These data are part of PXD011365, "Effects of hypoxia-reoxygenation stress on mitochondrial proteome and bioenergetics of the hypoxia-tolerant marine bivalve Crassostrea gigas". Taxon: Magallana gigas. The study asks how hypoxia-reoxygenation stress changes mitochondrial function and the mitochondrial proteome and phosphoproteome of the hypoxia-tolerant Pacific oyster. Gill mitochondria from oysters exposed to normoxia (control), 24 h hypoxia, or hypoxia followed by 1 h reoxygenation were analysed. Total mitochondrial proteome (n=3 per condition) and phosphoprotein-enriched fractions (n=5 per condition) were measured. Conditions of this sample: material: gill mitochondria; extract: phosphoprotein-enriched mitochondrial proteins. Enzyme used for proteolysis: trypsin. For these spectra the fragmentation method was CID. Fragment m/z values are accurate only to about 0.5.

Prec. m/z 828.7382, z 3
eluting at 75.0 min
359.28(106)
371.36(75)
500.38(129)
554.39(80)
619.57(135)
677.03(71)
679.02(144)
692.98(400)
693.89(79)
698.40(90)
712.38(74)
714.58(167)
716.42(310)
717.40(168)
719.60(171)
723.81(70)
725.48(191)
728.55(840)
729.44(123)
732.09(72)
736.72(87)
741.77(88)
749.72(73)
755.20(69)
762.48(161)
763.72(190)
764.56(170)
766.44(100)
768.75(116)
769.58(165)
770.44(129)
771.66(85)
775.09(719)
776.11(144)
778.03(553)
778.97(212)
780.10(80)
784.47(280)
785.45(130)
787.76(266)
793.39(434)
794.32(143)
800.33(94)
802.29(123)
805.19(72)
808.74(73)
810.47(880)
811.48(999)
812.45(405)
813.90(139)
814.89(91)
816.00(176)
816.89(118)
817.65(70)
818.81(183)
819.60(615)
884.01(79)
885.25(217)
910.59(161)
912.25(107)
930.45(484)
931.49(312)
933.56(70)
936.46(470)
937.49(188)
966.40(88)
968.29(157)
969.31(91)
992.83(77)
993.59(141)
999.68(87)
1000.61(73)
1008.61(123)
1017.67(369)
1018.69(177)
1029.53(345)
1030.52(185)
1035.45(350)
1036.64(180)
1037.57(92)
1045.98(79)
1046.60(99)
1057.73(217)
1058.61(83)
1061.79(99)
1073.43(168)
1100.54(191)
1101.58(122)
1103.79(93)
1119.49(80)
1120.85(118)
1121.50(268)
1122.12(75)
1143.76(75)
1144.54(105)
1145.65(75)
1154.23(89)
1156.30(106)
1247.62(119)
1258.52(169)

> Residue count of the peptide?
Residue count: 22.

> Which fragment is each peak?
371.36,y(3) +PVR
500.38,y(4) +E
716.42,y(6) +SE
930.45,y(8) +VD
1029.53,y(9) +V
1100.54,y(10) +A
677.03,y(12)++ +DH
725.48,y(13)++ +P
775.09,y(14)++ +V
910.59,y(16)++ +RD
1017.67,y(18)++ +VD
936.46,b(8)
1035.45,b(9) +V
1247.62,b(11) +PD
692.98,b(12)++ +H
728.55,b(13)++ +A
778.03,b(14)++ +V
992.83,b(18)++
1057.73,b(19)++ +E
698.40,y(6)-H2O
793.39,a(7)
619.57,y(11)++ or b(17)+++
717.40,y(6) 13C
931.49,y(8) 13C
937.49,b(8) 13C
1030.52,y(9) 13C
1036.64,b(9) 13C
1101.58,y(10) 13C

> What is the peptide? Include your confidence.
LSYSVDRDVPDHAVVDSEEPVR
Certainty: very high, 99%

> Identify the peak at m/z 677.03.
The ion observed at m/z 677.03 is y(12)++. It represents the last 12 residues (DHAVVDSEEPVR), charge 2+.

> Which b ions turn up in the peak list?
b8, b9, b11, b12, b13, b14, b18 and b19.